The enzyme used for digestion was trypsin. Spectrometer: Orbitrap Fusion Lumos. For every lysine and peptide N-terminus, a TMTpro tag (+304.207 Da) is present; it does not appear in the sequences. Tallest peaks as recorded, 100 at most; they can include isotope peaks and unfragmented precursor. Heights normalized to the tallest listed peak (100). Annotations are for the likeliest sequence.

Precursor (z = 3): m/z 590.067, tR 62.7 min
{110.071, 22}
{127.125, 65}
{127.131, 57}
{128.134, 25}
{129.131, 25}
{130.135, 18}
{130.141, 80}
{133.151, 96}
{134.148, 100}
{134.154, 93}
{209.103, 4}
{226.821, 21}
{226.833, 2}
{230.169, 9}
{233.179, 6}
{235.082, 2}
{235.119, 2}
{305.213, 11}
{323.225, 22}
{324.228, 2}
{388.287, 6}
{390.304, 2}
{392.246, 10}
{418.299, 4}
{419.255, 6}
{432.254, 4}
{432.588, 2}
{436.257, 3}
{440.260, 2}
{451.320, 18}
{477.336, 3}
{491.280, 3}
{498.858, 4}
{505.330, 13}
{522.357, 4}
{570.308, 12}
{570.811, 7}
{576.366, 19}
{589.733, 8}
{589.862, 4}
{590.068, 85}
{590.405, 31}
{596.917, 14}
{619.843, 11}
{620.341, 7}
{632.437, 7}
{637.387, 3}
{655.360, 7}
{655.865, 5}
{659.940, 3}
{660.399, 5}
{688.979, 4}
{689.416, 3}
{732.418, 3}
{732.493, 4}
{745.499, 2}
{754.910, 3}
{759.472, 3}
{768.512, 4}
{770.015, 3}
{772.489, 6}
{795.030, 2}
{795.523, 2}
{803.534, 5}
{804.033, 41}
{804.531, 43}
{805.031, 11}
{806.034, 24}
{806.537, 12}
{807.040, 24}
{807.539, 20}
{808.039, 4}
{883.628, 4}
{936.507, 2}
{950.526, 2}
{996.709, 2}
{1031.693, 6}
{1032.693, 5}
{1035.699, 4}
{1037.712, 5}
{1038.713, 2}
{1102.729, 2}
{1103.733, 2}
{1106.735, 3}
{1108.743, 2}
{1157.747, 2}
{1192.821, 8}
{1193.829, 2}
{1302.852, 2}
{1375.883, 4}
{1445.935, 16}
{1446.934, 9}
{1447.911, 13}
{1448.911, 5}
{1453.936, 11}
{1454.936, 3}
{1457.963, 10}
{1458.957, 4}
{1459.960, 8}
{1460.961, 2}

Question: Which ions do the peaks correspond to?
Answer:
m/z 451.320: y1 +K
m/z 883.628: y2 +K
m/z 996.709: y3 +L
m/z 498.858: y3 2+
m/z 1192.821: y5 +PV
m/z 596.917: y5 2+
m/z 632.437: y6 2+ +A
m/z 688.979: y7 2+ +I
m/z 392.246: b1 +S
m/z 505.330: b2 +I
m/z 576.366: b3 +A
m/z 772.489: b5 +PV
m/z 477.336: a2
m/z 590.068: p 3+
m/z 305.213: tag ion
m/z 127.125: reporter ion
m/z 127.131: reporter ion
m/z 128.134: reporter ion
m/z 129.131: reporter ion
m/z 130.135: reporter ion
m/z 130.141: reporter ion
m/z 133.151: reporter ion
m/z 134.148: reporter ion
m/z 134.154: reporter ion
m/z 590.405: p 3+ M+1
m/z 1193.829: y5 M+1

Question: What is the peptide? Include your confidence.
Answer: {"SIAPVLKK": "almost certain"}

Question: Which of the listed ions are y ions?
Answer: y1, y2, y3, y5, y6 and y7.

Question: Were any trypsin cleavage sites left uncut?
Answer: 1 found, after K7.